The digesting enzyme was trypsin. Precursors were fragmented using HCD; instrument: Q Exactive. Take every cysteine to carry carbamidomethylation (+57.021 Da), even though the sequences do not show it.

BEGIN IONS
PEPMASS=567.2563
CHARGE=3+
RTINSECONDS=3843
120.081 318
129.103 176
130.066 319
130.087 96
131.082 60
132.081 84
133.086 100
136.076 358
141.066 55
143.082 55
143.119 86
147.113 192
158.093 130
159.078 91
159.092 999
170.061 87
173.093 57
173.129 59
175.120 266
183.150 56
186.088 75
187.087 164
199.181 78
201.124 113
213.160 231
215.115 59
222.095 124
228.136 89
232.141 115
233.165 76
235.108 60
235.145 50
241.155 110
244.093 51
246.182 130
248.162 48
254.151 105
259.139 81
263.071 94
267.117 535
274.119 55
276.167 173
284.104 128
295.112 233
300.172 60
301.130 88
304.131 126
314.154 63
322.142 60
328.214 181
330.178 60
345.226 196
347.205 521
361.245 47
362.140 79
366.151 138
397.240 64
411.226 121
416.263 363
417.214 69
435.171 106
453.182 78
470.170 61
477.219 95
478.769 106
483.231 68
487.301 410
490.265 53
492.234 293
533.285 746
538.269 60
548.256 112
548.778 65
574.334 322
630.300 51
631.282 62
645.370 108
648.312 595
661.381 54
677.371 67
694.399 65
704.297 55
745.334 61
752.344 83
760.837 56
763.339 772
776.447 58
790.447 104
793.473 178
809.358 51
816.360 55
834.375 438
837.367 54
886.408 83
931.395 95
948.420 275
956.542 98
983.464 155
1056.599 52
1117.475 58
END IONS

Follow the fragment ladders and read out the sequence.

For precursor m/z 567.2563 and charge 3+: neutral mass 1698.747 Da.

y ions read from the C-terminal end; the starting point is water plus a proton (19.018):
y1 175.120: +156.102 = R
y2 276.167: +101.047 = T
y3 347.205: +71.038 = A
y4 533.285: +186.080 = W
y5 648.312: +115.027 = D
y6 763.339: +115.027 = D
y7 834.375: +71.036 = A
y8 948.420: +114.045 = N
From the final y ion to the full peptide (MH+): 751.33 = a gap that this step does not resolve

Beginning at a proton (1.007), read the b ions from the N-terminus:
b2 295.112: +294.105 = perhaps F + M(+15.99), or M + Y (order unknown)
b3 366.151: +71.039 = A
b4 453.182: +87.031 = S
b6 752.344: +299.162 = perhaps L/I + W (order unknown)

Reading, N- to C-terminus: (294.105 Da)AS(299.162 Da)NADDWATR (unresolved stretches are given as masses).

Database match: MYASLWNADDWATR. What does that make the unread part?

294.105 = MY (calculated 294.104)
299.162 = LW (calculated 299.163)
Calculated mass 1698.746 Da; observed 1698.747 Da.

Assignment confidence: 99%
Labelled peaks: AS-CO internal 131.082 | imm Y 136.076 | AS-H2O internal 141.066 | y1-NH3 158.093 | AS internal 159.078 | imm W 159.092 | AT internal 173.093 | SL-CO internal 173.129 | y1 175.120 | NA internal 186.088 | SL internal 201.124 | YA internal 235.108 | y2-NH3 259.139 | a2 267.117 | y2 276.167 | b2 295.112 | LW internal 300.172 | WN internal 301.130 | YAS-H2O internal 304.131 | YAS internal 322.142 | y3-NH3 330.178 | y3 347.205 | b3 366.151 | b4-H2O 435.171 | b4 453.182 | y4 533.285 | b5-H2O 548.256 | y5-H2O 630.300 | y5-NH3 631.282 | y5 648.312 | y6-H2O 745.334 | b6 752.344 | y6 763.339 | y7-H2O 816.360 | y7 834.375 | y8-NH3 931.395 | y8 948.420 | y9-NH3 1117.475